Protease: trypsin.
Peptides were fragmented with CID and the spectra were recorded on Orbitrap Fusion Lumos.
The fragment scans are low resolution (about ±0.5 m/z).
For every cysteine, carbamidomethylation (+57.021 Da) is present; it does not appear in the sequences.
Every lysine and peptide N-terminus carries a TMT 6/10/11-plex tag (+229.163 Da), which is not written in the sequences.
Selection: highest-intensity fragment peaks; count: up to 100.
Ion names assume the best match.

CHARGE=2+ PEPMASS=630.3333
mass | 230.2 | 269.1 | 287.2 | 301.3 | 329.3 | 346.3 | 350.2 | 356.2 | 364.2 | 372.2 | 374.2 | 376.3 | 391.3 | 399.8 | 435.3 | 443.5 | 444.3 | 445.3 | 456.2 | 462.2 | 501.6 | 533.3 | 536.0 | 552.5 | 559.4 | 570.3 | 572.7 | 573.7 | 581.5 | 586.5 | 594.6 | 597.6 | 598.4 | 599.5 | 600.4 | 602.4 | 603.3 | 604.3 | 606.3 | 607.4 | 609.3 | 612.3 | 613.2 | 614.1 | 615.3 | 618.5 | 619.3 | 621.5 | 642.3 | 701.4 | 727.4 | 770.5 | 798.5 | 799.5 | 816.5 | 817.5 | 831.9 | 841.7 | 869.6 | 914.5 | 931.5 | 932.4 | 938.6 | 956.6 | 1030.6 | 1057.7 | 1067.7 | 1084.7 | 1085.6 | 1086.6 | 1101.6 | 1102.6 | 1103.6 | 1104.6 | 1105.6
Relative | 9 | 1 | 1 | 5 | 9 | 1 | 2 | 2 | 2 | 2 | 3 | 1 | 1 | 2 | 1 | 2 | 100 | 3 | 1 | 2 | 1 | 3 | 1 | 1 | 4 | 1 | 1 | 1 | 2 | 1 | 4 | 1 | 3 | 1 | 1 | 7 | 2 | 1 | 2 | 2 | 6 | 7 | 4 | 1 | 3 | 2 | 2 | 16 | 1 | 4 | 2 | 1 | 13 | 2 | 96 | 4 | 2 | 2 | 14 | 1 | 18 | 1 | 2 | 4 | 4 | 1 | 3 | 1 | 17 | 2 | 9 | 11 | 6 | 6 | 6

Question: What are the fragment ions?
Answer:
533.3 → y5+
816.5 → y7+ +WP
931.5 → y8+ +D
329.3 → b1+ +V
444.3 → b2+ +D
798.5 → b5+ +WPA
869.6 → b6+ +A
956.6 → b7+ +S
1085.6 → b8+ +E
374.2 → y3-NH3+
1067.7 → b8-H2O+
301.3 → a1+
602.4 → a3+
621.5 → parent-H2O++
799.5 → b5+ isotope
817.5 → y7+ isotope
932.4 → y8+ isotope
1086.6 → b8+ isotope

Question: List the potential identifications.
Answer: VDWPAASER
How sure: 0.99

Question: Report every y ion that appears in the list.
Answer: y5, y7 and y8.

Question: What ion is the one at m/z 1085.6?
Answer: At m/z 1085.6 the ion is b8+, which denotes the first 8 residues (VDWPAASE), charge 1+.